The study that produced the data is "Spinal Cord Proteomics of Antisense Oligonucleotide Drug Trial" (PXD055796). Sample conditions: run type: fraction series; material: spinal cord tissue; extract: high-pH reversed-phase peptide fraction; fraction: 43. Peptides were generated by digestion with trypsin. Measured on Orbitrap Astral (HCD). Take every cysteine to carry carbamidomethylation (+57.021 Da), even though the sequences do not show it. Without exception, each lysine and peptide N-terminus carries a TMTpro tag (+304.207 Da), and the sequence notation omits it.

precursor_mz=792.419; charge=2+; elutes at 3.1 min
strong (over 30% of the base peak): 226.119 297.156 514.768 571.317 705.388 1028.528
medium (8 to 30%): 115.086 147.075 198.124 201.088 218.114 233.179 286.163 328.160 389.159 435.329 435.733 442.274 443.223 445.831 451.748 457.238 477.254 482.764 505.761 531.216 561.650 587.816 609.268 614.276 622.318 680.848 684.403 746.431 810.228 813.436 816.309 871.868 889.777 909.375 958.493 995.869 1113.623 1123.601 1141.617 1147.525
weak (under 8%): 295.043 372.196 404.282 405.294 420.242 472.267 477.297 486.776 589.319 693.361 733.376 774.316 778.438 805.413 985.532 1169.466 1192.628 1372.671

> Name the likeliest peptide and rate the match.
HEIEGTGLPQAQ (almost certain)

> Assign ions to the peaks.
- y1, 147.075
- y2-NH3, 201.088
- y2, 218.114
- internal PQA, 297.156
- y3-H2O, 328.160
- b1, 442.274
- y4, 443.223
- b6-H2O^2, 477.254
- b7-H2O^2, 505.761
- b7^2, 514.768
- b2, 571.317
- b3, 684.403
- b4, 813.436
- b7, 1028.528
- a8, 1113.623
- b8-H2O, 1123.601
- b8, 1141.617